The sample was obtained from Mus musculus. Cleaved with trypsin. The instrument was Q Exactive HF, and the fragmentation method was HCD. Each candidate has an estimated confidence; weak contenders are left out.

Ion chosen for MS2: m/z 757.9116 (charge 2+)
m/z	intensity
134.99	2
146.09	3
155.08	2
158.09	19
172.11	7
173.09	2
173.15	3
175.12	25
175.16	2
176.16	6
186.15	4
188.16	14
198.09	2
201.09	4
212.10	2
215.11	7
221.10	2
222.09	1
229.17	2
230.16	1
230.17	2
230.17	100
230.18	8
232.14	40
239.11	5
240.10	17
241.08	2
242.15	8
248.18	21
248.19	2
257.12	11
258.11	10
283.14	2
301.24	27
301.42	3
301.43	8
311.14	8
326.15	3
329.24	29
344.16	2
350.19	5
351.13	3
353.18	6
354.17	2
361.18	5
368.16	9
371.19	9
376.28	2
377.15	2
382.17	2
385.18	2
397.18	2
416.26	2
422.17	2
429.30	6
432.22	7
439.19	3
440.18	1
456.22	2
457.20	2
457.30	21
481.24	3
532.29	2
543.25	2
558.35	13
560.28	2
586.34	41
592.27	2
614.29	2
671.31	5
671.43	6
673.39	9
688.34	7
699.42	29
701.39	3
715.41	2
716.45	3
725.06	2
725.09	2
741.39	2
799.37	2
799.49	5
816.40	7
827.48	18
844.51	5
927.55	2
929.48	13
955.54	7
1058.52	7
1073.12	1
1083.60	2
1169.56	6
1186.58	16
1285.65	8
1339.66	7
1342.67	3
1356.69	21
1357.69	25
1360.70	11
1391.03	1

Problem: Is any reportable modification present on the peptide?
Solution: Yes - a TMT 6/10/11-plex tag on the N-terminus.

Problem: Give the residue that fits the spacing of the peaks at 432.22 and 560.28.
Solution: The spacing comes out at 128.06. That corresponds to glutamine (Q), residue mass 128.06.

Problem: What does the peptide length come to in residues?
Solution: Residues: 11.

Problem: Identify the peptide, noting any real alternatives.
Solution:
1. [TMT6plex]-VQELQQQAEGR | 0.99

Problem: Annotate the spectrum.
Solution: tag ion (230.17), b3 (586.34), y2 (232.14), b4 (699.42), b1 (329.24), a1 (301.24), y1 (175.12), b2 (457.30), y1-NH3 (158.09), b5 (827.48), internal-QE-H2O (240.10), y10 (1186.58), y8 (929.48), a3 (558.35), internal-QQ (257.12), internal-QE (258.11), internal-QEL (371.19), internal-LQ (242.15), y9 (1058.52), y7 (816.40), y4 (432.22), y6 (688.34), y2-NH3 (215.11), b6 (955.54), internal-QEL-H2O (353.18), y10-NH3 (1169.56), a4 (671.43), a2 (429.30), y3 (361.18), a5 (799.49), y6-NH3 (671.31), internal-AE (201.09), y3-NH3 (344.16), internal-AE-CO (173.09), b7 (1083.60), internal-QQQA (456.22), y5 (560.28), y5-NH3 (543.25), a6 (927.55), internal-QQAE (457.20), internal-QQQ (385.18), y7-NH3 (799.37)

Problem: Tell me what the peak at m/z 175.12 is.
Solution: m/z: 175.12 | Ion: y1 | Description: the last residue (R), charge 1+

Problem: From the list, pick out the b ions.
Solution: b1, b2, b3, b4, b5, b6 and b7.